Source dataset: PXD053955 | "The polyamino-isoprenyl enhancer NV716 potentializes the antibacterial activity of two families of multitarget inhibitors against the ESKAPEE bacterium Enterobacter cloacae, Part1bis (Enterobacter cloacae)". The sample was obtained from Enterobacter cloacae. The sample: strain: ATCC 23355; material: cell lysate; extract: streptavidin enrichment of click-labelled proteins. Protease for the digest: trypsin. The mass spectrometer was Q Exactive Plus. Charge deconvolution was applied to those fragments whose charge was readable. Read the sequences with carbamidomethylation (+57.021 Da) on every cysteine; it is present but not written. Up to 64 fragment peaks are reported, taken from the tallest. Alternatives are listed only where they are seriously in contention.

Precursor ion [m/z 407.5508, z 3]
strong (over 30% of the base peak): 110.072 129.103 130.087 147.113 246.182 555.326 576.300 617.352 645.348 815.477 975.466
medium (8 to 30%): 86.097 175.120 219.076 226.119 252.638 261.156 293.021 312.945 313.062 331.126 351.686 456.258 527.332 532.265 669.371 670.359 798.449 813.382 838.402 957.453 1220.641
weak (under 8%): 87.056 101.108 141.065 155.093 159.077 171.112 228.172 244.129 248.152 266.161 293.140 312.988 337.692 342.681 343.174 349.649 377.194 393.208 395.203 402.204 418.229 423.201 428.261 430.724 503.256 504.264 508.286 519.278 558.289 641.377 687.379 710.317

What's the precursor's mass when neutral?
Applying (m/z − 1.00728) × 3 yields 1219.631 Da.

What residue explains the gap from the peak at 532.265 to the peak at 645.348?
The gap amounts to 113.083; the matching residue is leucine or isoleucine (L/I) at residue mass 113.084.

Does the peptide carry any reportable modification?
The answer is no.

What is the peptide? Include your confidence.
* HKEHLGTGDVK - secure

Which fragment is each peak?
86.097: immonium L/I, 101.108: immonium K, 110.072: immonium H, 129.103: y1-H2O, 130.087: y1-NH3, 141.065: int. GT-H2O, 147.113: y1, 159.077: int. GT, 171.112: int. LG, 228.172: y2-H2O, 246.182: y2, 248.152: b2-H2O, 266.161: b2, 331.126: int. GTGD, 342.681: b6-H2O++, 343.174: b6-NH3++, 351.686: b6++, 377.194: b3-H2O, 393.208: b7-H2O++, 395.203: b3, 418.229: y4, 430.724: b8++, 508.286: int. KEHL, 519.278: y5, 532.265: b4, 558.289: y6-H2O, 576.300: y6, 617.352: a5, 645.348: b5, 957.453: b9-H2O, 975.466: b9, 1220.641: precursor

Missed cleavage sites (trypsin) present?
1, on the C-terminal side of K2.